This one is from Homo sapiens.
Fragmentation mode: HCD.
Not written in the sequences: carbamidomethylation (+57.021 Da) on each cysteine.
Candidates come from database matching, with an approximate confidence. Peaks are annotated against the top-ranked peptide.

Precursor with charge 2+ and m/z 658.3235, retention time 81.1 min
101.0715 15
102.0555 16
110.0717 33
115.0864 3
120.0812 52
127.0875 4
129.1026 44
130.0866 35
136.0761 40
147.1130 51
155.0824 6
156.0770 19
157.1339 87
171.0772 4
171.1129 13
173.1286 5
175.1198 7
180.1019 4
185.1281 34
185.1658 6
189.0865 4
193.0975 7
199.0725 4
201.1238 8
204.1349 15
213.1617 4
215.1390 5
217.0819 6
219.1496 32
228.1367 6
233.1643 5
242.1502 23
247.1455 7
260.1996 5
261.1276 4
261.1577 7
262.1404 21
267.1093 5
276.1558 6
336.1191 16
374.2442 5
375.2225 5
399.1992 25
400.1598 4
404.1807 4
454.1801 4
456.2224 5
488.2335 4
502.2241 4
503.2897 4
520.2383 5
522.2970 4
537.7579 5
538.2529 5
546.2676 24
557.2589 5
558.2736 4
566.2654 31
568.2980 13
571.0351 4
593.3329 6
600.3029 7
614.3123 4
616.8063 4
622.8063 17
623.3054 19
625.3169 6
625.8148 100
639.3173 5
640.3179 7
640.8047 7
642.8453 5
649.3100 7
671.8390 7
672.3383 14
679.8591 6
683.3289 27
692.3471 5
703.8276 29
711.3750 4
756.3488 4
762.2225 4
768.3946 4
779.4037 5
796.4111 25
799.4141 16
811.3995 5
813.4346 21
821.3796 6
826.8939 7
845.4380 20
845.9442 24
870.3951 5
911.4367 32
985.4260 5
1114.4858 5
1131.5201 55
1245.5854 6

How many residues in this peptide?
Its length is 11 residues.

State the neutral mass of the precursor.
1314.632 Da, found by subtracting 1.00728 from the m/z and multiplying the difference by 2.

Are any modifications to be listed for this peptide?
No, none.

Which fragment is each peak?
- y_1, 147.1130
- y_2, 262.1404
- y_3, 399.1992
- y_4, 546.2676
- y_5, 683.3289
- y_6, 796.4111
- y_7, 911.4367
- y_7(2+), 456.2224
- y_8(2+), 537.7579
- y_9, 1131.5201
- y_9(2+), 566.2654
- y_10(2+), 622.8063
- b_2, 185.1281
- b_3, 242.1502
- b_5, 520.2383
- y_1-H2O, 129.1026
- y_1-NH3, 130.0866
- y_9-H2O(2+), 557.2589
- a_2, 157.1339
- int(LG), 171.1129
- int(GYD), 336.1191
- int(FHD), 400.1598
- imm. H, 110.0717
- imm. F, 120.0812
- imm. Y, 136.0761
- y_10(2+) isotope, 623.3054

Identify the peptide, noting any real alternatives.
- ALGYDIHFHDK | firm, 99%